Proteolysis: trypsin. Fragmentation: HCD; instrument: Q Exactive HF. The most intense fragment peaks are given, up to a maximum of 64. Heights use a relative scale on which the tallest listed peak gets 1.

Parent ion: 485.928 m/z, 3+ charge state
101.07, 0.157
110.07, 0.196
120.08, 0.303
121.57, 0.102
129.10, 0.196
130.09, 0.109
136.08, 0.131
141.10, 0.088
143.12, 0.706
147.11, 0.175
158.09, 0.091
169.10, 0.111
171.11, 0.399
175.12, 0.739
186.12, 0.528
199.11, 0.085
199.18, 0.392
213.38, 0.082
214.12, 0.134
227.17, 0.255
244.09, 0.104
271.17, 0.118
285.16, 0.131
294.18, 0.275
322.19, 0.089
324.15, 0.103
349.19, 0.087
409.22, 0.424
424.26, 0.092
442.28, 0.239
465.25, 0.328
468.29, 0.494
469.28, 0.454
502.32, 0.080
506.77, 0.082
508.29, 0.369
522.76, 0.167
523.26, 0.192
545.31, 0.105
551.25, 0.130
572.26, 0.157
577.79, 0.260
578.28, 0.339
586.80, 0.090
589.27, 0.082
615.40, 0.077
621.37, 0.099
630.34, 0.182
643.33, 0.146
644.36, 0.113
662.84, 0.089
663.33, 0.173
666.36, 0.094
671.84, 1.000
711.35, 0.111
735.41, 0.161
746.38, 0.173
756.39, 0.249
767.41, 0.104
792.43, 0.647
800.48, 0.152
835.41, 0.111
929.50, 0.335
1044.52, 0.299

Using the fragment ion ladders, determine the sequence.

Since the precursor at m/z 485.928 has charge 3+, its neutral mass is 1454.762 Da.

y series | from C-terminus | start H2O + H+ (19.018):
y1 175.12: +156.10 = R
y2 322.19: +147.07 = F
y3 409.22: +87.03 = S
y4 508.29: +99.07 = V
y5 621.37: +113.08 = L/I
y6 735.41: +114.04 = N
y7 792.43: +57.02 = G
y8 929.50: +137.07 = H
y9 1044.52: +115.02 = D
Taking the last y ion from MH+ leaves 411.25 = residues left unassigned

The b-ion series, read from the N-terminus, with a start of 1.007 (one proton):
b2 171.11: +170.10 = a gap that may be A + V, or G + L/I (this step gives no order)
b(n) 835.41: +664.30 = residues left unassigned

Between the cleavages of b 171.11 and y 1044.52, by the precursor mass: 241.15 = a gap that may be L/I + Q (this step gives no order)

That gives [170.10 Da][241.15 Da]DHGNLVSFR; these steps do not settle the rest. Any L could be I.

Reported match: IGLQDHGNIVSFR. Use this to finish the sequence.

- IG: calculated 170.106, observed 170.10
- LQ: calculated 241.143, observed 241.15
Peptide mass: 1454.763 Da (calculated).

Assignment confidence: 99%
Peaks accounted for: immonium Q = 101.07, immonium H = 110.07, immonium F = 120.08, a2 = 143.12, y1-17 = 158.09, b2 = 171.11, y1 = 175.12, QD internal = 244.09, GNI internal = 285.16, y2 = 322.19, y3 = 409.22, y8(2+) = 465.25, y4 = 508.29, y9(2+) = 522.76, y9(2+) isotope = 523.26, y10-18(2+) = 577.79, y10-17(2+) = 578.28, y10(2+) = 586.80, y5 = 621.37, y11(2+) = 643.33, y12-18(2+) = 662.84, y12-17(2+) = 663.33, y12(2+) = 671.84, y6 = 735.41, y7 = 792.43, b8 = 835.41, y8 = 929.50, y9 = 1044.52